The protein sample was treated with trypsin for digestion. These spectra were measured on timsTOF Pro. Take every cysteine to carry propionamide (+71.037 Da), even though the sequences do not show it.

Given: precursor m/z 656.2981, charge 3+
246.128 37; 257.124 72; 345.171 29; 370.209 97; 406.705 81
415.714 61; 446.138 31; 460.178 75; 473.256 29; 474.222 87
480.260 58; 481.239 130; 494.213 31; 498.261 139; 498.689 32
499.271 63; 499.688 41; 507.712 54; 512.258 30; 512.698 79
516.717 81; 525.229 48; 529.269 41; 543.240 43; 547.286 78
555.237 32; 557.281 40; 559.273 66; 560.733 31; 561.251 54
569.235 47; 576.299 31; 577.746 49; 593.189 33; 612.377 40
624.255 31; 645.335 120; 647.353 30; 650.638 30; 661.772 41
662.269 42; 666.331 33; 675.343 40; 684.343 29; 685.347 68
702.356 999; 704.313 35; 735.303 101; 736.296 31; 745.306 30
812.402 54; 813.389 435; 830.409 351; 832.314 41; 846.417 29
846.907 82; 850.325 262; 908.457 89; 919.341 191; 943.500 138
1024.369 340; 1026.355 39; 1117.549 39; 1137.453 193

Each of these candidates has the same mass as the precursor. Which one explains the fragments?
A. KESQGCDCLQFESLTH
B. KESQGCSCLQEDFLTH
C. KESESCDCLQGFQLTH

Selected: C, KESESCDCLQGFQLTH. b and y ion matches: 4 for A, 4 for B and 20 for C.

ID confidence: very high
Ions assigned: 257.12 (y2+ +TH), 370.21 (y3+ +L), 498.26 (y4+ +Q), 645.34 (y5+ +F), 702.36 (y6+ +G), 830.41 (y7+ +Q), 415.71 (y7++), 943.50 (y8+ +L), 1117.55 (y9+ +C), 559.27 (y9++), 345.17 (b3+ +KES), 474.22 (b4+ +E), 561.25 (b5+ +S), 735.30 (b6+ +C), 850.33 (b7+ +D), 1024.37 (b8+ +C), 512.70 (b8++), 1137.45 (b9+ +L), 569.24 (b9++), 661.77 (b11++ +QG), 480.26 (y4-H2O+), 481.24 (y4-NH3+), 684.34 (y6-H2O+), 812.40 (y7-H2O+), 813.39 (y7-NH3+), 406.71 (y7-H2O++), 543.24 (b5-H2O+), 832.31 (b7-H2O+), 624.26 (b10-H2O++), 662.27 (b11++ isotope)